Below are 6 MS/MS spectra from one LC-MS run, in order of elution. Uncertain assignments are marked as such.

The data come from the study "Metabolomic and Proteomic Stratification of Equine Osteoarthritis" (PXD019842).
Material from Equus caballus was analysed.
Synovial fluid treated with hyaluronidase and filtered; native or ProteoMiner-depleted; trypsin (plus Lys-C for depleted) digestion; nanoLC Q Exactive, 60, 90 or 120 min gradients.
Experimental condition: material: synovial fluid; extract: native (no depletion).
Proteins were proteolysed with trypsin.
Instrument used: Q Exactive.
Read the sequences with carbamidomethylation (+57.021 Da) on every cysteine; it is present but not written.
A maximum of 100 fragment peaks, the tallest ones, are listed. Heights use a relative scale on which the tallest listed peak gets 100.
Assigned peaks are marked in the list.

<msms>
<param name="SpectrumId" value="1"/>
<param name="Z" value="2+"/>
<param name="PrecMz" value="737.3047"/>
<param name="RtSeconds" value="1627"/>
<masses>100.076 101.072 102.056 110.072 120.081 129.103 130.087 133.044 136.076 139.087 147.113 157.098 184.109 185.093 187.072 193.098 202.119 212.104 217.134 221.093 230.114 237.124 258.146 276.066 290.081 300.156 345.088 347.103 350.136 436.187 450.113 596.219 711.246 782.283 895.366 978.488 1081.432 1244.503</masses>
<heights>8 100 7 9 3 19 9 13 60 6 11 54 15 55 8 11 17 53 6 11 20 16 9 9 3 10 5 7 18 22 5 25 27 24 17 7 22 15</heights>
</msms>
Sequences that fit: no reliable match

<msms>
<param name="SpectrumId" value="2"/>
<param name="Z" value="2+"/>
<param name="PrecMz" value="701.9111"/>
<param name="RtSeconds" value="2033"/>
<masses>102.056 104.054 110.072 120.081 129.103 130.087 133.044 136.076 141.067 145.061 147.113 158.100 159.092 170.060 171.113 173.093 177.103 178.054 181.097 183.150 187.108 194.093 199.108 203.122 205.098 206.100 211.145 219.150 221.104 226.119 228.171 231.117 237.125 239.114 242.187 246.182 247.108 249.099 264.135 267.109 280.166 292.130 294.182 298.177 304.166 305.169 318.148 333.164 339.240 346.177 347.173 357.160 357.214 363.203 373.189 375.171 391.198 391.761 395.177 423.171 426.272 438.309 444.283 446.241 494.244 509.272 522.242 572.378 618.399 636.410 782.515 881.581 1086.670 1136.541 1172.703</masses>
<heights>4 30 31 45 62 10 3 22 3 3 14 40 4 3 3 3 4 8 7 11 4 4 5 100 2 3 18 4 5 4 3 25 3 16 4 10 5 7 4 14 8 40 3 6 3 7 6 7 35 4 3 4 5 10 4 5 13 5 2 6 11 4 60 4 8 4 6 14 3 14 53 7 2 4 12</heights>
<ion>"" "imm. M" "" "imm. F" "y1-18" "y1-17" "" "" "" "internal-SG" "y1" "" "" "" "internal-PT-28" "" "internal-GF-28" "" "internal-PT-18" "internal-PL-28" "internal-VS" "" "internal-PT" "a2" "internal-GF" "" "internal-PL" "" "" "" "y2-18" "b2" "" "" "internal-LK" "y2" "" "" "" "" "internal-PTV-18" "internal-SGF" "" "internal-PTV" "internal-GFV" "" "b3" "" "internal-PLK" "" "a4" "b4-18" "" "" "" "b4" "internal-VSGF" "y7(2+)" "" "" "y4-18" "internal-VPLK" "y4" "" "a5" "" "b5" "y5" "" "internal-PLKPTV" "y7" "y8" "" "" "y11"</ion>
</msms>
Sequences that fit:
#1 MVSGFVPLKPTVK: high
Cleavages seen: 9 of 12 | Protein's organism: Equus caballus

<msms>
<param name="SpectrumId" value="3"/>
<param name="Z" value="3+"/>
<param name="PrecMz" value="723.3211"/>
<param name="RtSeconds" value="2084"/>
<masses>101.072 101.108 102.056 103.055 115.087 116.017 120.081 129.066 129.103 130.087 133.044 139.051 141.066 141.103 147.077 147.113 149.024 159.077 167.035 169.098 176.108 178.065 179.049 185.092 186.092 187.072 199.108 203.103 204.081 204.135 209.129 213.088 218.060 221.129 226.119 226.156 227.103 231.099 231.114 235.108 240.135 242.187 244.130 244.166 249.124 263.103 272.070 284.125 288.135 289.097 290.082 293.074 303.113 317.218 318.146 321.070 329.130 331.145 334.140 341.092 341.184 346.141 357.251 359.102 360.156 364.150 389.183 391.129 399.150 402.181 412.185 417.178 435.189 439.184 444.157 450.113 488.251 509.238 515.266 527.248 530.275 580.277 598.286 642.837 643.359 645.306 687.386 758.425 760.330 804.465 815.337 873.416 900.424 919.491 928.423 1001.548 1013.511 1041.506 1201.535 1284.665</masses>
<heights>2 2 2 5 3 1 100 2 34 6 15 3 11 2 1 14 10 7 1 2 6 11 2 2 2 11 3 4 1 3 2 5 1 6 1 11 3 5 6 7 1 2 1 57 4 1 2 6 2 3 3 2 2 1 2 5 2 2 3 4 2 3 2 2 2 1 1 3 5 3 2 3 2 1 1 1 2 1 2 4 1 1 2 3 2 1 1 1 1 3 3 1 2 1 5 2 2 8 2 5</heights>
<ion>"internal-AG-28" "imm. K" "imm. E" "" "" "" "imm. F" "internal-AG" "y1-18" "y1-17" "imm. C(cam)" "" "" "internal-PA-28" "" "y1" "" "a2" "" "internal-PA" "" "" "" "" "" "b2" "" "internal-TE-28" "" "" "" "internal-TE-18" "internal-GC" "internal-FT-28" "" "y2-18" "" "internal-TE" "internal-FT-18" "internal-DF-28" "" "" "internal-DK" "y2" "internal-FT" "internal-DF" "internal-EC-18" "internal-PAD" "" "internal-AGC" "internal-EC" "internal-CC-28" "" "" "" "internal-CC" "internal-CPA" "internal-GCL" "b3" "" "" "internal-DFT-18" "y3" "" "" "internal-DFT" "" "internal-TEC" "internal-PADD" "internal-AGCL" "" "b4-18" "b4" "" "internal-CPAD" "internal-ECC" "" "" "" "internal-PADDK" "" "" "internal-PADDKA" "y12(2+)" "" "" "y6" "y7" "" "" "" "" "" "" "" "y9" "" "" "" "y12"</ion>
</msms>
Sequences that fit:
#1 ADFTECCPADDKAGCLIPK: high
Cleavages seen: 10 of 18 | Protein's organism: Equus caballus

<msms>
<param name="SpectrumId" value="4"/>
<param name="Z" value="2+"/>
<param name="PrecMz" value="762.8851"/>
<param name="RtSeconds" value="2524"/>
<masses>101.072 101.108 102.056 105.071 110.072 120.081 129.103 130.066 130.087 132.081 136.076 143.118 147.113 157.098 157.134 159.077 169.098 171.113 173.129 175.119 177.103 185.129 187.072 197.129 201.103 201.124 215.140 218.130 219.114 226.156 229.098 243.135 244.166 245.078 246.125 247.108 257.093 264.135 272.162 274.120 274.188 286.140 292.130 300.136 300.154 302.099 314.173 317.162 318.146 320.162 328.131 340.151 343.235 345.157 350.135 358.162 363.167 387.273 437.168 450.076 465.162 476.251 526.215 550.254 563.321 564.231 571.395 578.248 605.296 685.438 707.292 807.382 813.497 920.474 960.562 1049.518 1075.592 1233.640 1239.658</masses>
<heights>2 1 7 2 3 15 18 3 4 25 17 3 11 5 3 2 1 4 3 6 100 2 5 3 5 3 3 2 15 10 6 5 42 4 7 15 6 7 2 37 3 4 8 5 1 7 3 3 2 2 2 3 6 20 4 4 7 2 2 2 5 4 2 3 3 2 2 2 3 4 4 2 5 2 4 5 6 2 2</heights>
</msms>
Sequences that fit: no reliable match

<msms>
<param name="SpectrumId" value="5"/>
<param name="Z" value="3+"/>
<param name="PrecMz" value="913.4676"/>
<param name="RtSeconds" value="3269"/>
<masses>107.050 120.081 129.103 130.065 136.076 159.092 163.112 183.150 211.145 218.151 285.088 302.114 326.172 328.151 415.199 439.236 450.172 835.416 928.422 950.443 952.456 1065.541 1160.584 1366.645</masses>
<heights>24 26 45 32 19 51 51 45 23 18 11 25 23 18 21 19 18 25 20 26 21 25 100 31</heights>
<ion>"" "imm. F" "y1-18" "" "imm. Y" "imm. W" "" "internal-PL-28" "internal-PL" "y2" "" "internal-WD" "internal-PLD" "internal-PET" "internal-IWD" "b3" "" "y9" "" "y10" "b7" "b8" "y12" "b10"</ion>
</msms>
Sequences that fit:
#1 KYFPETWIWDLVPLDSSGGSELAK: fairly high
Cleavages seen: 8 of 23 | Protein's organism: Equus caballus

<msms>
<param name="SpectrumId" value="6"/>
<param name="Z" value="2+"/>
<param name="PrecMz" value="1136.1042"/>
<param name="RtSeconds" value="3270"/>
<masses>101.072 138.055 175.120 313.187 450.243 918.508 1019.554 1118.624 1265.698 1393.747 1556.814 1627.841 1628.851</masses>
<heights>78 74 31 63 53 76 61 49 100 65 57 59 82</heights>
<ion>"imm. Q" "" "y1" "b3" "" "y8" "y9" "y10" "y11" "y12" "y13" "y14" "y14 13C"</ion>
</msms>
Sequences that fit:
#1 ALQMSLAYQFVTPLTSMTIR: fairly high
Cleavages seen: 9 of 19 | Protein's organism: Equus caballus